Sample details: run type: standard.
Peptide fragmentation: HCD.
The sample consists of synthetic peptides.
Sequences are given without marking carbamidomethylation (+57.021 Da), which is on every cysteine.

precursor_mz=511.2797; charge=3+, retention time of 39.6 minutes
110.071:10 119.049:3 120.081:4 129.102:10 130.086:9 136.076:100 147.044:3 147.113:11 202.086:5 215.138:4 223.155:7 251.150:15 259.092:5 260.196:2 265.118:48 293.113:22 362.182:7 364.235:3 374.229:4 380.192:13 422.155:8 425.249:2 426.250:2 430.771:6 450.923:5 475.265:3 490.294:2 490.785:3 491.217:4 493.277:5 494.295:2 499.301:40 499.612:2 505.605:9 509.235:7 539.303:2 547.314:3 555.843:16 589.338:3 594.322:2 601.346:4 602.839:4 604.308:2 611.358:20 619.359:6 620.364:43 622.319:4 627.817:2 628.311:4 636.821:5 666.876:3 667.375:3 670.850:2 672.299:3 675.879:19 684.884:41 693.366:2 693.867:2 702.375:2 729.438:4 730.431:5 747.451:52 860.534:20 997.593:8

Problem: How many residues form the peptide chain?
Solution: 12 residues.

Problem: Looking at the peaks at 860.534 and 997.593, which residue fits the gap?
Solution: The difference is 137.059, which corresponds to histidine (H), residue mass 137.059.

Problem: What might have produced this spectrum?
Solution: YEEIHLPRFSLK - 99%

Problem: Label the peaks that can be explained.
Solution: 110.071 imm(H), 120.081 imm(F), 129.102 y1-H2O, 130.086 y1-NH3, 136.076 imm(Y), 147.113 y1, 223.155 internal IH-CO, 251.150 internal IH, 259.092 internal EE, 260.196 y2, 265.118 a2, 293.113 b2, 362.182 internal EIH-H2O, 364.235 internal IHL, 374.229 y6^2, 380.192 internal EIH, 422.155 b3, 430.771 y7^2, 490.294 y8-H2O^2, 490.785 y8-NH3^2, 493.277 internal EIHL, 494.295 y4, 499.301 y8^2, 505.605 p-NH3^3, 509.235 internal EEIH, 555.843 y9^2, 601.346 internal PRFSL, 611.358 y10-H2O^2, 620.364 y10^2, 627.817 b10-H2O^2, 628.311 b10-NH3^2, 636.821 b10^2, 672.299 b5, 675.879 y11-H2O^2, 684.884 y11^2, 693.366 b11^2, 693.867 b11^2 iso1, 729.438 y6-H2O, 730.431 y6-NH3, 747.451 y6, 860.534 y7, 997.593 y8

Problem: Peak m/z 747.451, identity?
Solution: The peak at m/z 747.451 is y6: the last 6 residues (PRFSLK), charge 1+.

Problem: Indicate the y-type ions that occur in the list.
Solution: y1, y2, y4, y6, y7, y8, y9, y10 and y11.

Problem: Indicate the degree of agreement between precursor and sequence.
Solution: Calc. m/z 511.2804, error -1.4 ppm.